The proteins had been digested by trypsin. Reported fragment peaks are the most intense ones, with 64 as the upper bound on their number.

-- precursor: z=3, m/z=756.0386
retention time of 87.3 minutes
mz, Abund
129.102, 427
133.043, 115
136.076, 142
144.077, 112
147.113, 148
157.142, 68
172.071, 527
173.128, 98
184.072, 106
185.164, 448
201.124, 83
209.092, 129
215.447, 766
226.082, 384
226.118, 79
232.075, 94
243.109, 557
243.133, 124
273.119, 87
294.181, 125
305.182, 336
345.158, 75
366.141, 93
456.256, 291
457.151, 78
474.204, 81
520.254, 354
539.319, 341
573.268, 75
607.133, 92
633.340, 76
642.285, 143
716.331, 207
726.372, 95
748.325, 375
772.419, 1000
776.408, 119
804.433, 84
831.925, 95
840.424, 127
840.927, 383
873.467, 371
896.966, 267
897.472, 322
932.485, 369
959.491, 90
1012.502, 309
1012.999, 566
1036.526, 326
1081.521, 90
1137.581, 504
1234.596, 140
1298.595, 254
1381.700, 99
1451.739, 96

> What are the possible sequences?
NGAC(+57.02)AIEVADKTYTPQEISAK
Conf.: 99%

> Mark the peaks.
mz,ion
147.113,y1
305.182,y3
772.419,y7
873.467,y8
1036.526,y9
1137.581,y10
633.340,y11²⁺
1451.739,y13
726.372,y13²⁺
840.424,y15²⁺
896.966,y16²⁺
932.485,y17²⁺
1012.502,y18²⁺
172.071,b2
243.109,b3
129.102,y1-H2O
201.124,y2-NH3
226.082,b3-NH3
457.151,b5-NH3
144.077,a2
226.118,int(PQ)
232.075,int(AC(+57.02))
243.133,int(IE)
345.158,int(C(+57.02)AI)
474.204,int(C(+57.02)AIE)
133.043,immonium C(cam)
136.076,immonium Y
897.472,y16²⁺ iso1
1012.999,y18²⁺ iso1

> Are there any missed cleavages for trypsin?
The missed-cleavage count is 1, with no cut after K11.

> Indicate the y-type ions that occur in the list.
y1, y3, y7, y8, y9, y10, y11, y13, y15, y16, y17 and y18.